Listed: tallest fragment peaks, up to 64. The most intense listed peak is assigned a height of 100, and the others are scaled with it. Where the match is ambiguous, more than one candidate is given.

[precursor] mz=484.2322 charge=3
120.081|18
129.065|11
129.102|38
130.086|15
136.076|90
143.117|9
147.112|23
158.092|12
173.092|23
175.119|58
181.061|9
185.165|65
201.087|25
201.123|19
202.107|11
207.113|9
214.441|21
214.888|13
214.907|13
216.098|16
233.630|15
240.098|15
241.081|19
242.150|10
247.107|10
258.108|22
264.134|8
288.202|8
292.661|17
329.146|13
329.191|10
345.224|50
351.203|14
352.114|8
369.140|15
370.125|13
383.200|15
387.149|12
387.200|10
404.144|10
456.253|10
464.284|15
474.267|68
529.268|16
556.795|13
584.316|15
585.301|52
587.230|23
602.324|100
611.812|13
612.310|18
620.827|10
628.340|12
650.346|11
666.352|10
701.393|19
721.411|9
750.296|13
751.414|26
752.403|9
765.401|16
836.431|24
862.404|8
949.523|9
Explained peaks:
ion	m/z
y1	175.119
y2	288.202
y3	345.224
y4	474.267
y5	602.324
y6	701.393
y6(2+)	351.203
b2	201.087
b3	329.146
b5	587.230
b6	750.296
y1-17	158.092
y4-18	456.253
y5-18	584.316
y5-17	585.301
y5-18(2+)	292.661
a2	173.092
internal-EQ-18	240.098
internal-EQ	258.108
internal-EQE-18	369.140
internal-EQE	387.149
Imm-Y	136.076
Best match: AEQEEYVQEGIR, probability 0.99
PTMs: none
Formula: C61H95N17O24
Calculated monoisotopic mass: 1449.6736 Da
Mass error: +0.8 ppm
Matched intensity: 51%
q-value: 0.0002
Precursor neutral mass: 1449.675 Da
Apparently also in the isolation window: VIQYLAHVASSHK [z=3] - y1 147.112, y6 628.340, y7 765.401, y8 836.431, y9 949.523

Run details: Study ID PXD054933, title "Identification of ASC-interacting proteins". organism=Mus musculus. BMDMs primed with LPS (500 ng/mL, 4 h) then ATP (5 mM, 20 min); lysates immunoprecipitated with anti-ASC antibody; LC-MS/MS on Q Exactive HF. Conditions of this sample: material: bone marrow-derived macrophages; genotype: wild type; treatment: LPS plus ATP; dose: LPS 500 ng/mL, ATP 5 mM; extract: anti-ASC immunoprecipitation. The digestion used trypsin. MS2 spectra: HCD, acquired on Q Exactive HF.